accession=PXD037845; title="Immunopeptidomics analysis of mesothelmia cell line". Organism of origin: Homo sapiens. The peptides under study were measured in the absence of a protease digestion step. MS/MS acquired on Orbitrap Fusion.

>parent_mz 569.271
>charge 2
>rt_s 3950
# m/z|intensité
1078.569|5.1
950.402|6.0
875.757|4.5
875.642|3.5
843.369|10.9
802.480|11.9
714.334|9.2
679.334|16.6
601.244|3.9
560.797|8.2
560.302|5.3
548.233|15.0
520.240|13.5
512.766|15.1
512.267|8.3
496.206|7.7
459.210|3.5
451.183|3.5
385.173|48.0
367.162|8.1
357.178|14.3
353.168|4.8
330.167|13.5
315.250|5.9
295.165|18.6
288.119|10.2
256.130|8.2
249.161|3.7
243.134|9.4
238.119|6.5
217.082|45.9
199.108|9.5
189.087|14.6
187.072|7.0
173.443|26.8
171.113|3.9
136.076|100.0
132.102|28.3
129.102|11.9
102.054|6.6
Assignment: SELEPTGEYI (confidence 0.99)
Modified residues: none; Formula: C50H76N10O20; Explained intensity: 70%; Source protein: Kinesin-like protein KIF1B (KIF1B, O60333); Protein positions: 1259-1268; Species: Homo sapiens; Observed mass: 1136.527 Da
Peaks accounted for: 132.102: y1+; 295.165: y2+; 679.334: y6+; 217.082: b2+; 330.167: b3+; 459.210: b4+; 714.334: b7+; 843.369: b8+; 189.087: a2+; 171.113: int(PT-CO); 187.072: int(GE); 199.108: int(PT); 238.119: int(PTG-H2O); 243.134: int(EL); 256.130: int(PTG); 288.119: int(TGE); 385.173: int(EPTG); 451.183: int(TGEY); 548.233: int(PTGEY); 102.054: Imm-E; 136.076: Imm-Y